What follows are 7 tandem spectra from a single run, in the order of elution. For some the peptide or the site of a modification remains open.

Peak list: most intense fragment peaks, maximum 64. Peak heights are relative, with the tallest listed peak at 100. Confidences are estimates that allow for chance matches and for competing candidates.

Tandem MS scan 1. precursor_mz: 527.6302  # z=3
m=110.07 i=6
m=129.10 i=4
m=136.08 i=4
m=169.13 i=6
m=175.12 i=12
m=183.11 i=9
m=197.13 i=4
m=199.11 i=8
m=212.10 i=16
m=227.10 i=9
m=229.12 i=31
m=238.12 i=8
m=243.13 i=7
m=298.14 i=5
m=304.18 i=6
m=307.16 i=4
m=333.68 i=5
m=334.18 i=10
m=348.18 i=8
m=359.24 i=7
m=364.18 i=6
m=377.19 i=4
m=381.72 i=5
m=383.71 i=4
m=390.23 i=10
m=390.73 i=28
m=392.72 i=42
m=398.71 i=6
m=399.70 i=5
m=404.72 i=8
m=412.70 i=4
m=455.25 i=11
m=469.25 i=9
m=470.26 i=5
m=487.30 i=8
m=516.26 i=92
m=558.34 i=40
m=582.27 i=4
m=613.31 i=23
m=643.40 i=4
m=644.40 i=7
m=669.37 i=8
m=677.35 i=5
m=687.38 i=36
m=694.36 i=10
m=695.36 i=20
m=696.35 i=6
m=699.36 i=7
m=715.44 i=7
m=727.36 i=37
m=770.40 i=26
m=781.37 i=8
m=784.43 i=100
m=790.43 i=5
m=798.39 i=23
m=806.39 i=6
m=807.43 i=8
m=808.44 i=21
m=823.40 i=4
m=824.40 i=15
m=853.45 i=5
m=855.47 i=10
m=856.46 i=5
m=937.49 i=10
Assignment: no peptide assigned

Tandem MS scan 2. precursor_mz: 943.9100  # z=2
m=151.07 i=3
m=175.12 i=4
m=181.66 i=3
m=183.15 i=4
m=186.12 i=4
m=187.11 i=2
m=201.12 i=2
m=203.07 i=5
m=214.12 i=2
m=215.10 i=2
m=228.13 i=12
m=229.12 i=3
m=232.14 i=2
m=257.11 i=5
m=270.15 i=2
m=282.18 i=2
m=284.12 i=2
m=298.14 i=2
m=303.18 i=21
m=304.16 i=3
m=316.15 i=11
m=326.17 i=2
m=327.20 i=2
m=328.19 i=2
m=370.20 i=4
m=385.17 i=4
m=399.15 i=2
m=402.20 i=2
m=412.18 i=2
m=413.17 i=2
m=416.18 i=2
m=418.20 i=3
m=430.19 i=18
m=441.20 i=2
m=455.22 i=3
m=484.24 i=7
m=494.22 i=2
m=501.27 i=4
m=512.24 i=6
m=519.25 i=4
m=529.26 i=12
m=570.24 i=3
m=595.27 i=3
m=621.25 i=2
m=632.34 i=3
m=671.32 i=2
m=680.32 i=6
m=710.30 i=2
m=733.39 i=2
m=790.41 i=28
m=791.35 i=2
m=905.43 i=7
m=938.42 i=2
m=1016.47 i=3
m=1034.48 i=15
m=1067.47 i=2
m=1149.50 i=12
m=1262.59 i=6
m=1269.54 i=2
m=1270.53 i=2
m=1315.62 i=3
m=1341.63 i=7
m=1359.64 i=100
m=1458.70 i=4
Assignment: DVIAAM(ox)SDEFGLSDDER selected as M+1 0.90
Mods: oxidation on M6; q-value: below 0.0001
Fragment ions:
175.12	y1+
187.11	a2+
215.10	b2+
304.16	y2+
328.19	b3+
621.25	y5+
791.35	y7+
938.42	y8+
1067.47	y9+

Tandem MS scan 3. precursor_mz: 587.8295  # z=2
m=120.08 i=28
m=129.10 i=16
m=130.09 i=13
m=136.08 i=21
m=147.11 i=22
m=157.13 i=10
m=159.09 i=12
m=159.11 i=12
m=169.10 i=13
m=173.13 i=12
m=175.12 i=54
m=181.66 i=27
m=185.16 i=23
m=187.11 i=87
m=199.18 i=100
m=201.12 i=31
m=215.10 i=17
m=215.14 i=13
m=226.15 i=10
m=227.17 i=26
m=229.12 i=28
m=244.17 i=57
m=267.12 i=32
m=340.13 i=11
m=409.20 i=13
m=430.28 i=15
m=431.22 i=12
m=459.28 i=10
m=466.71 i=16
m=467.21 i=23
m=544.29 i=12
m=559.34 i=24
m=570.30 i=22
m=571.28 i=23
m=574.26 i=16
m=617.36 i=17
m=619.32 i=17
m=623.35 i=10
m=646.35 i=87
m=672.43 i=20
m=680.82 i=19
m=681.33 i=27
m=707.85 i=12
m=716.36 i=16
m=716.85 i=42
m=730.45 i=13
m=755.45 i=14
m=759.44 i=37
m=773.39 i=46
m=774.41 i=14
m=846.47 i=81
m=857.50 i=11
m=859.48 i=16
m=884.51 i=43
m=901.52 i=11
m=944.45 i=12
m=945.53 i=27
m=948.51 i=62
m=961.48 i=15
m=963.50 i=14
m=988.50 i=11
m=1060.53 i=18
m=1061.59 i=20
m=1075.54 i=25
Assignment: LDVSISEAALR selected as M+1 0.99
Mods: none; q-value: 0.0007
Fragment ions:
175.12	y1+
201.12	a2+
229.12	b2+
430.28	y4+
646.35	y6+
759.44	y7+
846.47	y8+
945.53	y9+

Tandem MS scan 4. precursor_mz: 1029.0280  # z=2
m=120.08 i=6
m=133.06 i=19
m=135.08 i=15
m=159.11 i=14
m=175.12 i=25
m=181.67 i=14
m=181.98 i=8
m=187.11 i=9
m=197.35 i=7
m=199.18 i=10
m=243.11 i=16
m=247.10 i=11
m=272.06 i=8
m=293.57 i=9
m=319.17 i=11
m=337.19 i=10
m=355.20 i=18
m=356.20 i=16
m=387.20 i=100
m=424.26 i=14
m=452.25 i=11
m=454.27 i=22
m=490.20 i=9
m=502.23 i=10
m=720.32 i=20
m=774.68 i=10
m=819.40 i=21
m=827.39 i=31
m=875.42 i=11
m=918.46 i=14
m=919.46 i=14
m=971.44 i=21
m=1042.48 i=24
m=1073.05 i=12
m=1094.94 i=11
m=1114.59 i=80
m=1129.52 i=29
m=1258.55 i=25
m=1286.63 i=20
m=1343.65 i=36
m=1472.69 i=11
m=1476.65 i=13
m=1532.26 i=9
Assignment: SVVSVLEGGDPVVVANSEGSR 0.99
Mods: none; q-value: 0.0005; Cleavage: one end was not made by the enzyme
Fragment ions:
159.11	a2+
175.12	y1+
187.11	b2+
319.17	y3+
355.20	b4-H2O+
454.27	b5-H2O+
720.32	y7+
819.40	y8+
918.46	y9+
919.46	y9+ isotope
1114.59	y11+
1286.63	y13+
1343.65	y14+
1472.69	y15+

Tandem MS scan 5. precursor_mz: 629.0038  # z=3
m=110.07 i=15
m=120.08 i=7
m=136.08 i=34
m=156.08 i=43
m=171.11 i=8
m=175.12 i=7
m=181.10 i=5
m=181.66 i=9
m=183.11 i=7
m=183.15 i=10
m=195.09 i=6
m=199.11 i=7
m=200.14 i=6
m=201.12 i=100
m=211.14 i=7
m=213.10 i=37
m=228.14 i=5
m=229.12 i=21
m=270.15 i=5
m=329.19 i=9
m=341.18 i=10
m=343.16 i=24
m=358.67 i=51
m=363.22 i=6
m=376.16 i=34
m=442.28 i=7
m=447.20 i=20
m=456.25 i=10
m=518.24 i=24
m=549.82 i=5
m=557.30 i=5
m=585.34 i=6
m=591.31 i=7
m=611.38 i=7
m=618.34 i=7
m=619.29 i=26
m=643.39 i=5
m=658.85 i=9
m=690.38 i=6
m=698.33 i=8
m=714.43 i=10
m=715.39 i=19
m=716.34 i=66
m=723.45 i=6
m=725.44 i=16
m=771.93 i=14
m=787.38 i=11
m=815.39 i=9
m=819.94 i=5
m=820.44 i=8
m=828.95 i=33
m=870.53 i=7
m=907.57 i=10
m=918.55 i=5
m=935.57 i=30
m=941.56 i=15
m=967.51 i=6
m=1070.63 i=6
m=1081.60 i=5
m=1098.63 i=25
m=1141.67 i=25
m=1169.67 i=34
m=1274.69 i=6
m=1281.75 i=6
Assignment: DLNLLRPIYAPTAAYGH 0.99
Mods: none; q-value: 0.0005; Cleavage: one end was not made by the enzyme
Fragment ions:
110.07	imm H
136.08	imm Y
156.08	y1+
171.11	int(PT-CO)
181.10	int(PT-H2O)
183.15	int(PI-CO)
195.09	y2-H2O+
199.11	int(PT)
200.14	int(LN-CO)
201.12	a2+
211.14	int(PI)
213.10	y2+
228.14	int(LN)
229.12	b2+
270.15	int(APT)
341.18	int(APTA)
343.16	b3+
358.67	y7++
363.22	b6++
376.16	y3+
447.20	y4+
456.25	b4+
518.24	y5+
549.82	b9++
585.34	b10++
619.29	y6+
658.85	y12++
698.33	y7-H2O+
715.39	y13++
716.34	y7+
725.44	b6+
771.93	y14++
787.38	y8+
819.94	y15-H2O++
820.44	y15-NH3++
828.95	y15++
918.55	b8-NH3+
935.57	b8+
1070.63	a9+
1081.60	b9-NH3+
1098.63	b9+
1141.67	a10+
1169.67	b10+

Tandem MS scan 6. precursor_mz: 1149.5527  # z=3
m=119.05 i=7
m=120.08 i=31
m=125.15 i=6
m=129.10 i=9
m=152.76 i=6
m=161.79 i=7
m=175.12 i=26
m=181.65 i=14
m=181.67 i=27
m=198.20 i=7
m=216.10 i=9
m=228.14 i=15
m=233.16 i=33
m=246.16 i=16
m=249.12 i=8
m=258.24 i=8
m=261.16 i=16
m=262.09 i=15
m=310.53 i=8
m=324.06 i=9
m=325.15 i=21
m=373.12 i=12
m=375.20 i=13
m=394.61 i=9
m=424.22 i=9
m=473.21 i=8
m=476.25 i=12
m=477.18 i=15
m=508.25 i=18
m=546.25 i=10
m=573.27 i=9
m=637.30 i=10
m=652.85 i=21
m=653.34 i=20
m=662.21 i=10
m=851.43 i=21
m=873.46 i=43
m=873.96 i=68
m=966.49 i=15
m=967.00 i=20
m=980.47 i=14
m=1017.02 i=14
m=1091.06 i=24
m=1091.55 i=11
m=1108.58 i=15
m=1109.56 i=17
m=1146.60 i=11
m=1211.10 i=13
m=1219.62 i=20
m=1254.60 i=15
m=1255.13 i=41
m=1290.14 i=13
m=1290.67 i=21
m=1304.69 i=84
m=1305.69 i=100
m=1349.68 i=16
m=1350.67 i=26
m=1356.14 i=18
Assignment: FLSQNMM(ox)AAEQFTGQ(deam)PGSTVPVKETIEAFDR 0.55 or FLSQNM(ox)MAAEQFTGQ(deam)PGSTVPVKETIEAFDR 0.30 or something unlisted 0.15
Localization is not certain.
Fragment ions under the best match:
120.08	imm F
175.12	y1+
233.16	a2+
261.16	b2+
476.25	b4+
508.25	y4+
573.27	b5-NH3+
637.30	y5+
652.85	y11++
851.43	y7+
873.46	y16++
873.96	y16++ isotope
966.49	y18++
967.00	y18++ isotope
980.47	y8+
1017.02	y19++
1091.55	y9-NH3+
1290.14	y24++
1304.69	y11+
1305.69	y11+ isotope

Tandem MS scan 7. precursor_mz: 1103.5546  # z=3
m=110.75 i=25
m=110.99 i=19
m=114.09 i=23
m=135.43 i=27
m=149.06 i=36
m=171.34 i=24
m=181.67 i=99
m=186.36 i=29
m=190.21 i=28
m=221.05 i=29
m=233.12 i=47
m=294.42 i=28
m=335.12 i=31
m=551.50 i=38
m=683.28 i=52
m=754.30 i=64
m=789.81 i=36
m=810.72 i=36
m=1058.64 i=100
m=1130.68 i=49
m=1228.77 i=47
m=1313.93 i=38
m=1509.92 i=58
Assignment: DDHPTHYSEPDAAAAGYPALVAPLTFLAIAGR selected as M+1 0.60 or something unlisted 0.40
Fragment ions:
683.28	b12++
754.30	b14++
789.81	b15++
1058.64	y10+
1509.92	y15+

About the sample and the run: The sample is from Mycobacterium tuberculosis H37Rv. Digest: trypsin. Instrument: Orbitrap Eclipse.